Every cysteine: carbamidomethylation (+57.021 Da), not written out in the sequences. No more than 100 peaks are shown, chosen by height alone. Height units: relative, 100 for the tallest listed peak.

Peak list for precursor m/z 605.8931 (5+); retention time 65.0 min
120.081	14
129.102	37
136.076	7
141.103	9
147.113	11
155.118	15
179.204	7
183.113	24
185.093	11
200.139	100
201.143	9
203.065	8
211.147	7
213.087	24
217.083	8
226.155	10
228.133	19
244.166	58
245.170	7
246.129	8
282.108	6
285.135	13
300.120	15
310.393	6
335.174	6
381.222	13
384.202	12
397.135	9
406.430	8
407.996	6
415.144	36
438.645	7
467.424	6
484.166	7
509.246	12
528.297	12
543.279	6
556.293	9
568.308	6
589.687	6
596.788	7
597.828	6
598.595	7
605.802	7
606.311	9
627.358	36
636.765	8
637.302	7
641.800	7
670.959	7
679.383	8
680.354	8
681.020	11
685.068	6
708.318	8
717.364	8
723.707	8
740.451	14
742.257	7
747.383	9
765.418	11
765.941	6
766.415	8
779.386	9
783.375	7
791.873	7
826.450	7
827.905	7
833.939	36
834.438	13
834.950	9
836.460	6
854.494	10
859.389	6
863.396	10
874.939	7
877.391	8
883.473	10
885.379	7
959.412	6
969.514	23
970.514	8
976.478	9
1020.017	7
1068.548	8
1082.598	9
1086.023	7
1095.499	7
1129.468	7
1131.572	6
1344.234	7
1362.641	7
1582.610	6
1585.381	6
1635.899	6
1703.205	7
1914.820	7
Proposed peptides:
1. NLPDSDSEECLVHGDFKLDNIVFHPK 99%
Modifications: only the fixed ones; Elemental formula: C133H201N35O44S; Monoisotopic mass: 3024.4287 Da; Matched intensity: 51%; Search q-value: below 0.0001; From protein: Acyl-CoA dehydrogenase family member 11 (Acad11, Q80XL6); Position in protein: 206-231; Protein's organism: Mus musculus; Residues whose order the peaks leave open: N1-L2, P3-E9, C10-L11, G14-D15, F16-K17
Fragment matches: 147.113: y1; 244.166: y2; 381.222: y3; 528.297: y4; 627.358: y5; 740.451: y6; 854.494: y7; 969.514: y8; 1082.598: y9; 679.383: y11 2+; 765.418: y13 2+; 833.939: y14 2+; 556.293: y14 3+; 883.473: y15 2+; 1020.017: y17 2+; 680.354: y17 3+; 228.133: b2; 129.102: y1-H2O; 226.155: y2-H2O; 200.139: a2; 282.108: PDS-H2O internal; 300.120: PDS internal; 384.202: VFH internal; 415.144: PDSD internal; 120.081: imm. F; 201.143: a2 isotope; 245.170: y2 isotope; 834.438: y14 2+ isotope; 970.514: y8 isotope

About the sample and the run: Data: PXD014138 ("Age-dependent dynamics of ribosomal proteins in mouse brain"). Sample organism: Mus musculus. Sample details: strain: CD-1 IGS. Cleavage enzyme: trypsin. Instrument = Orbitrap Fusion.